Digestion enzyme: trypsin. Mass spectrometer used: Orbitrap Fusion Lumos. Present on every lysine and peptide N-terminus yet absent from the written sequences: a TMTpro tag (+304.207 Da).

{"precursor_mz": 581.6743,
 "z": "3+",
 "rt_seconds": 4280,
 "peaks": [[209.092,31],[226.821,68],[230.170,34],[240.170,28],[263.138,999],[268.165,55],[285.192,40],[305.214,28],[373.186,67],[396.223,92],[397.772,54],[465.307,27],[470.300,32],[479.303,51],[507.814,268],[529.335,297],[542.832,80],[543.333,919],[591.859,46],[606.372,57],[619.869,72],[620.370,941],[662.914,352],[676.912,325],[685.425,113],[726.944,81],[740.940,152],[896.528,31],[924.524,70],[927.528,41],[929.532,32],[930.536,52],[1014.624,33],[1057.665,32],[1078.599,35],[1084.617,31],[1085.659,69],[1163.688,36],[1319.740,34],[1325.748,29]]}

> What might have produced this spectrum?
1. GKYGAPGLQPF 0.99

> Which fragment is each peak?
263.138 [y2]; 397.772 [b2^2]; 479.303 [b3^2]; 1014.624 [b4]; 507.814 [b4^2]; 1085.659 [b5]; 543.333 [b5^2]; 591.859 [b6^2]; 620.370 [b7^2]; 676.912 [b8^2]; 740.940 [b9^2]; 373.186 [y3-H2O]; 470.300 [b3-H2O^2]; 1057.665 [a5]; 268.165 [int(PGL)]; 396.223 [int(PGLQ)]; 305.214 [cleaved tag]

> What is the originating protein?
Copper-containing nitrite reductase (Bd2608, Q6MK08), residues 193 to 203.

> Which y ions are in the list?
y2.

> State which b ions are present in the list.
b2, b3, b4, b5, b6, b7, b8 and b9.

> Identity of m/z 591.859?
m/z: 591.859 | Ion: b6^2 | Description: the first 6 residues (GKYGAP), charge 2+